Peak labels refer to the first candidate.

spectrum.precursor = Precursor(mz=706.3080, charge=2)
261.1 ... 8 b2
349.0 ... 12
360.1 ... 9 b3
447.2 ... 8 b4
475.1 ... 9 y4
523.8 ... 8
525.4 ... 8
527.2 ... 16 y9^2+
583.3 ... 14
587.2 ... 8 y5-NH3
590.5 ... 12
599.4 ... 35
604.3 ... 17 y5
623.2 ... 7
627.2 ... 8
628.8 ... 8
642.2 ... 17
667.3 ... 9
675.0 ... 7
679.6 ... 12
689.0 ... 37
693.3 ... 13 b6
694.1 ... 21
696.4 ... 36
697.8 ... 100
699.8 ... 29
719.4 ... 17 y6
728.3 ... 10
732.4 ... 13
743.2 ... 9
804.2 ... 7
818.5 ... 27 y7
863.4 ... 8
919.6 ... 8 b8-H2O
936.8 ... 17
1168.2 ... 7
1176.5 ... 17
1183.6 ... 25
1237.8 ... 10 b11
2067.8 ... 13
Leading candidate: MEVSFVDEADNR (prob. 0.99)
Elemental formula: C58H90N16O23S
Error: -5.0 ppm
Matched intensity: 23%
Backbone bonds with an ion: 8 of 11
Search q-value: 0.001
Protein: Bifunctional purine biosynthesis protein dimain-containing protein (dnm_008580, A0A975GKT1)
Location: 21-32
Neutral mass: 1410.601 Da
Stretches of unproven order: M1-E2, A9-N11

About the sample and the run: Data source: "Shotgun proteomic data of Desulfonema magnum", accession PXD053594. In terms of species, the sample is from Desulfonema magnum str. Montpellier. Sample details: material: cells; medium: 3-phenylpropanoate; extract: whole-cell lysate, in-solution tryptic digest (shotgun). Enzyme used for proteolysis: trypsin. MS used: Bruker Daltonics amaZon series. Fragment masses are of low resolution, good to about 0.5 m/z.